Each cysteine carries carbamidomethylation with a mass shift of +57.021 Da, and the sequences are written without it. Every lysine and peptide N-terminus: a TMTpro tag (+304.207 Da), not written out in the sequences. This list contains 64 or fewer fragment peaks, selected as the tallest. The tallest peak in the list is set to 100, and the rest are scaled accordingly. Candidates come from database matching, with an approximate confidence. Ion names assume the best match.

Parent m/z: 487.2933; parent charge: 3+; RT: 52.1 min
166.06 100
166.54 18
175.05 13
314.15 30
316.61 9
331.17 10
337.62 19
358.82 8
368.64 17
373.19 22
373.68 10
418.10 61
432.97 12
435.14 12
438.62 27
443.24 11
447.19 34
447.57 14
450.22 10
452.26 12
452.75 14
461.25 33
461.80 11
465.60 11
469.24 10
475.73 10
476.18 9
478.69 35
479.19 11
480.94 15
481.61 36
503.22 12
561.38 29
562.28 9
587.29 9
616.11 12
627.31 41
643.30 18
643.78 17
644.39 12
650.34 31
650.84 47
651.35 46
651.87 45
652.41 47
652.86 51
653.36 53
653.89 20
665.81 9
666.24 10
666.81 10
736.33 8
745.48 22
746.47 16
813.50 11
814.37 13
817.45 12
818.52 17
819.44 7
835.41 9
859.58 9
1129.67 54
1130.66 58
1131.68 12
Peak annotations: 166.06: y2++, 175.05: y1+, 314.15: y2-NH3+, 331.17: y2+, 450.22: y8++, 479.19: b6++, 481.61: precursor-H2O+++, 503.22: y4+, 561.38: b2+, 562.28: b2+ M+1, 643.30: b9++, 745.48: b4+, 1129.67: b8+
Peptide: QQLALVGDRR (confidence 99%)
PTMs: only the fixed ones | Bonds covered: 5 of 9 | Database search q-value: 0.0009 | Order not fixed by the main ion series: Q1-Q2, L3-A4, L5-V6, G7-D8

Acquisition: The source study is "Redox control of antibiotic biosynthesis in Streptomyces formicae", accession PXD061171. The sample originates from Streptomyces formicae. The sample: material: whole-cell biomass; medium: SFM agar; time: 5 days growth. Digested with trypsin. MS2 spectra: CID, acquired on Orbitrap Eclipse. Fragment tolerance: 0.5 m/z.